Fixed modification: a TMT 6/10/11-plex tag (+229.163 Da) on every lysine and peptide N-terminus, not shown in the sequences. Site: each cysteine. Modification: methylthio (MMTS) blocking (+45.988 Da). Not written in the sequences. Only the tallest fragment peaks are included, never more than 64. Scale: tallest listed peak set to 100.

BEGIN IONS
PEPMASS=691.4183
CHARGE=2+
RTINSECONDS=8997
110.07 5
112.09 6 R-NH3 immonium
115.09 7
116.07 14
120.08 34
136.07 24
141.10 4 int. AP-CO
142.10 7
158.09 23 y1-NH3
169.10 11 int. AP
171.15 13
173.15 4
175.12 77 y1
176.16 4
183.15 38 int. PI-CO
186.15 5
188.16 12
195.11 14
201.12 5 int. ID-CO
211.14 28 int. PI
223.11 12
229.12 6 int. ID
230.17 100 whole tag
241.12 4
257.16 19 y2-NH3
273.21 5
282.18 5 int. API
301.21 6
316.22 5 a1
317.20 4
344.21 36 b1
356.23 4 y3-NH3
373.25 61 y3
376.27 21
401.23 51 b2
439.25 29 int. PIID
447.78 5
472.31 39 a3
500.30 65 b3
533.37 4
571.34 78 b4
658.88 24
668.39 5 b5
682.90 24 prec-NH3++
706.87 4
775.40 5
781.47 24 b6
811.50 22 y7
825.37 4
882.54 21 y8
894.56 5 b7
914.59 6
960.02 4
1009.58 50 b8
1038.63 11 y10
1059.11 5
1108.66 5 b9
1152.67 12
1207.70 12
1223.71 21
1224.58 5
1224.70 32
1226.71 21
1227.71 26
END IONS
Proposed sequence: NGVAPIIDVVR
Estimated probability: 99%
Runners-up: none found
Monoisotopic mass: 1380.8292 Da; Share of listed intensity explained: 69%; Bonds covered: 10 of 10; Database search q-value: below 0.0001; Measured neutral mass: 1380.822 Da

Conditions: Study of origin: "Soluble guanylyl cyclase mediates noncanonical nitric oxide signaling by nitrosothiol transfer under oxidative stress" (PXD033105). The study's record names Mus musculus and Rattus norvegicus. The peptides result from digestion with trypsin. Measurements were performed with Q Exactive HF as the instrument.